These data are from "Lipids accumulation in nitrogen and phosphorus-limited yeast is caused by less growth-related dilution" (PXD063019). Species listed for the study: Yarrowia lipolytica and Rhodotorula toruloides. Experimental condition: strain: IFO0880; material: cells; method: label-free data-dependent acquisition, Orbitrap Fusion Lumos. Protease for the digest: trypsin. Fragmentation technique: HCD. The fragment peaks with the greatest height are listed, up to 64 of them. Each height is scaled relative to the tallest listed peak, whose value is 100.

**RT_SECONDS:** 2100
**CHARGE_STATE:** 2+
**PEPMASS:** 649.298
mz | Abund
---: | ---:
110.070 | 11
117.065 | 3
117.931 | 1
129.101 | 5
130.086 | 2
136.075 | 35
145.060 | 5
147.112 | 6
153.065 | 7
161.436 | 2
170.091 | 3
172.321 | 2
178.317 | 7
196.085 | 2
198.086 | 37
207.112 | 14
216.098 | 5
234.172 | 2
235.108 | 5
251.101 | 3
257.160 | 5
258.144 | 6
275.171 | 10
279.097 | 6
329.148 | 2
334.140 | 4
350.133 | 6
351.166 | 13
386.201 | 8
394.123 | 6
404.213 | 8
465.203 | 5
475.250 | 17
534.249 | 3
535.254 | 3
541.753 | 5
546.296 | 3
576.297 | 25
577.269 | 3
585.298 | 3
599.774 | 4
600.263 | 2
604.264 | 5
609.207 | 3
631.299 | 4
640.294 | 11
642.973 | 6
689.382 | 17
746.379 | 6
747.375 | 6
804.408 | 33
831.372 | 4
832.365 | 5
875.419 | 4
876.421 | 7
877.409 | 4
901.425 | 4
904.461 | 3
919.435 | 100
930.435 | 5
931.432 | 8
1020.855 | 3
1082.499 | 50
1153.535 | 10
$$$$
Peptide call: GSAYDDLTAEQK
How sure: very high, 99%
Other contenders: none
Elemental formula: C54H84N14O23; Calculated monoisotopic mass: 1296.5834 Da; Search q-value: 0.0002; Measured neutral mass: 1296.581 Da; Order not fixed by the main ion series: G1-S2
Assigned peaks:
  117.065 a2
  129.101 y1-H2O
  130.086 y1-NH3
  136.075 immonium Y
  145.060 b2
  147.112 y1
  198.086 b3-H2O
  207.112 AY-CO internal
  216.098 b3
  235.108 AY internal
  251.101 YD-CO internal
  257.160 y2-H2O
  258.144 y2-NH3
  275.171 y2
  279.097 YD internal
  350.133 AYD internal
  386.201 y3-H2O
  394.123 YDD internal
  404.213 y3
  475.250 y4
  541.753 y9(2+)
  576.297 y5
  577.269 y10(2+)
  640.294 precursor-H2O(2+)
  689.382 y6
  804.408 y7
  901.425 y8-H2O
  919.435 y8
  1082.499 y9
  1153.535 y10